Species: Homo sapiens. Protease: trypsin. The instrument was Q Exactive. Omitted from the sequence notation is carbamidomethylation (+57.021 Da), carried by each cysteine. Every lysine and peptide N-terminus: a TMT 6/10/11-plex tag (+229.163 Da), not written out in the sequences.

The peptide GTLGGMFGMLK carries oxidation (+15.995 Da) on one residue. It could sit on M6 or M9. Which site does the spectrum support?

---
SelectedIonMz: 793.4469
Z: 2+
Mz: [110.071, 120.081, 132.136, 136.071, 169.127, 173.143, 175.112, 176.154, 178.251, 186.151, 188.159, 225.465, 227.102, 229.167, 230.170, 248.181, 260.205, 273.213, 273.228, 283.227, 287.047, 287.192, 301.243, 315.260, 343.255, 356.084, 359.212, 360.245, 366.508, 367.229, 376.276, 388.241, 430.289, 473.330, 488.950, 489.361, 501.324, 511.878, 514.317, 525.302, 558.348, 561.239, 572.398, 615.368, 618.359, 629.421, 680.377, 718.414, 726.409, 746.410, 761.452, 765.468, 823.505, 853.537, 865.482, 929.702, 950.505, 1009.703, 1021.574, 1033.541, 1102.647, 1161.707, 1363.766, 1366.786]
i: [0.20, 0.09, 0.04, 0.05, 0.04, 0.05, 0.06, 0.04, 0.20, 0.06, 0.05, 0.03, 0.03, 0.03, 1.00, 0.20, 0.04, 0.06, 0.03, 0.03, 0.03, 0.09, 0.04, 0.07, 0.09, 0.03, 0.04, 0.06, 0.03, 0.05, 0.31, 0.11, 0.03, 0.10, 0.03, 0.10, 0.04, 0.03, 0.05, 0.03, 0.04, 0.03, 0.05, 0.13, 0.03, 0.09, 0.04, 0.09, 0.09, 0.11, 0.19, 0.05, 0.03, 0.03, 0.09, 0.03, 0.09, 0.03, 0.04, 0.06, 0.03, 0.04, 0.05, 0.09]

Ion(s) b6 at 746.410 and b8 at 950.505: match for M9, no match for M6. Site: M9. Peptide: GTLGGMFGM[Oxidation]LK.

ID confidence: confident, 99%
Peak labels:
120.081  Imm-F
230.170  tag ion
287.192  b1
360.245  a2
376.276  y1
388.241  b2
473.330  a3
489.361  y2
501.324  b3
558.348  b4
572.398  y3-CH4SO
615.368  b5
629.421  y4-CH4SO
718.414  a6
746.410  b6
761.452  precursor-CH4SO++
950.505  b8
1021.574  y8-CH4SO
1033.541  b9-CH4SO